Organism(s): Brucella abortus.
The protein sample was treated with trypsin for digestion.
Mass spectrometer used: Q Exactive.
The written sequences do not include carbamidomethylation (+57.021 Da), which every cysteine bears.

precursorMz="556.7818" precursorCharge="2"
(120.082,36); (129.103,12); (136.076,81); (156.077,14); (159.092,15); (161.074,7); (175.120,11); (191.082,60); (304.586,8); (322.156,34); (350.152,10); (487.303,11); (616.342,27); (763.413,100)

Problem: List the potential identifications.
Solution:
  YWFEQIAR - 99%

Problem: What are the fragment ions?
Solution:
* 120.08 = imm(F)
* 136.08 = imm(Y)
* 159.09 = imm(W)
* 175.12 = y1
* 322.16 = a2
* 350.15 = b2
* 487.30 = y4
* 616.34 = y5
* 763.41 = y6

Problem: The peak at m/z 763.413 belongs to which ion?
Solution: The signal at m/z 763.413 corresponds to y6, namely the last 6 residues (FEQIAR), charge 1+.

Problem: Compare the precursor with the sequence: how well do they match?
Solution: Theory gives m/z 556.7798; the error is then +3.6 ppm.

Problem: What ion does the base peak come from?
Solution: The ion y6 accounts for m/z 763.413: the last 6 residues (FEQIAR), charge 1+.

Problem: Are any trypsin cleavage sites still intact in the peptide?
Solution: Missed sites: 0.